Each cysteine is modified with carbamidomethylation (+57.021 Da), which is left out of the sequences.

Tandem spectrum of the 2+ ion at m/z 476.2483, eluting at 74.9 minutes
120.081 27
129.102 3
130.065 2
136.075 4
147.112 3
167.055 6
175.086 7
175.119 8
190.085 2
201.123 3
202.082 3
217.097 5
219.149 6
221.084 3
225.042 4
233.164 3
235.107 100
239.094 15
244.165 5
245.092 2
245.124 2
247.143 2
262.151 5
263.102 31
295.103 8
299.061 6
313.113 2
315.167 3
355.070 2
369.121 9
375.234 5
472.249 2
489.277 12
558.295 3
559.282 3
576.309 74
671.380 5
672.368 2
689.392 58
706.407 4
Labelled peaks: 175.119 -> y1 +R, 262.151 -> y2 +S, 375.234 -> y3 +L, 489.277 -> y4 +N, 576.309 -> y5 +S, 689.392 -> y6 +L, 263.102 -> b2 +DF, 245.124 -> y2-NH3, 472.249 -> y4-NH3, 558.295 -> y5-H2O, 559.282 -> y5-NH3, 671.380 -> y6-H2O, 672.368 -> y6-NH3, 245.092 -> b2-H2O, 235.107 -> a2, 201.123 -> LS internal, 202.082 -> SN internal, 315.167 -> LSN internal, 120.081 -> Imm-F
Call: DFLSNLSR
Probability correct: 0.99
Not ruled out: none found
PTMs: none
Calculated monoisotopic mass: 950.4821 Da
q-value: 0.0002
Species: Marchantia polymorpha
Residues whose order the peaks leave open: D1-F2

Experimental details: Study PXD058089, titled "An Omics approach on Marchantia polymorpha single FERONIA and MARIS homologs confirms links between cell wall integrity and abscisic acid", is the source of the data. The sample was prepared from Marchantia polymorpha. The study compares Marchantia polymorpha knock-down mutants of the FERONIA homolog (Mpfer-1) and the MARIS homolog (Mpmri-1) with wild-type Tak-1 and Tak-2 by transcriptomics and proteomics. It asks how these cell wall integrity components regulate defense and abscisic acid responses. Enzyme: trypsin. Tandem mass spectra were obtained on Q Exactive Plus by means of HCD fragmentation.